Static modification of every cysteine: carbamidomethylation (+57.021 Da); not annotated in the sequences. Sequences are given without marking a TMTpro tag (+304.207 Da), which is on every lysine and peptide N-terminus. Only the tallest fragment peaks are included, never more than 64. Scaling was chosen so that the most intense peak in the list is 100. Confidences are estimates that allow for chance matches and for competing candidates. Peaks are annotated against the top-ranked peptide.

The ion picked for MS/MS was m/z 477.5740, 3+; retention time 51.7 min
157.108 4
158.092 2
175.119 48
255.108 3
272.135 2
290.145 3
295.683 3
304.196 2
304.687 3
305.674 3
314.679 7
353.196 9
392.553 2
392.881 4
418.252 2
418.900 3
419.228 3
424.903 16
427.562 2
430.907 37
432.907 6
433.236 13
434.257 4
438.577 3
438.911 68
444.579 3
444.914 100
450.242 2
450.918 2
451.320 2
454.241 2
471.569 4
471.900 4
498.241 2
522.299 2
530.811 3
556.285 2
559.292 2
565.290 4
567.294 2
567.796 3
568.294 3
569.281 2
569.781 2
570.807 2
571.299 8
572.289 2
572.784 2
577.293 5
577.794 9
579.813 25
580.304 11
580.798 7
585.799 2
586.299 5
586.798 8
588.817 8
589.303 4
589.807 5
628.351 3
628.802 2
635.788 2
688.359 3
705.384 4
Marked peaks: 444.91 (prec-H3PO4+++) | 175.12 (y1) | 579.81 (b7-H3PO4++) | 353.20 (b3++) | 314.68 (y5-H3PO4++) | 434.26 (b1) | 705.38 (b3) | 471.90 (prec-NH3+++) | 471.57 (prec-H2O+++) | 157.11 (y1-H2O) | 688.36 (b3-NH3) | 290.15 (y2) | 628.35 (y5-H3PO4) | 295.68 (b2++) | 522.30 (b6-H3PO4++) | 628.80 (b7++) | 272.14 (y2-H2O) | 450.24 (y7-H3PO4++) | 158.09 (y1-NH3)
Sequence: ERDLS[Phospho]RDR
Probability correct: 95%
Lower-ranked matches: none in contention
Chemical formula: C48[13C]7H97N18[15N]2O22P | Calculated mass: 1429.6999 Da | Precursor error: +0.2 ppm | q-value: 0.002 | Measured neutral mass: 1429.700 Da | Order not shown by the fragments: L4-R6

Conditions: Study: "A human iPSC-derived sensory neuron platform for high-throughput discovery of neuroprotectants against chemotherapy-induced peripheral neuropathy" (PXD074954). Sample species: Homo sapiens. Conditions of this sample: run type: fraction series; extract: Fe-NTA phosphopeptide enrichment; fraction: 18. Proteolysis: trypsin. The measurements used Orbitrap Ascend as the mass spectrometer and HCD for fragmentation.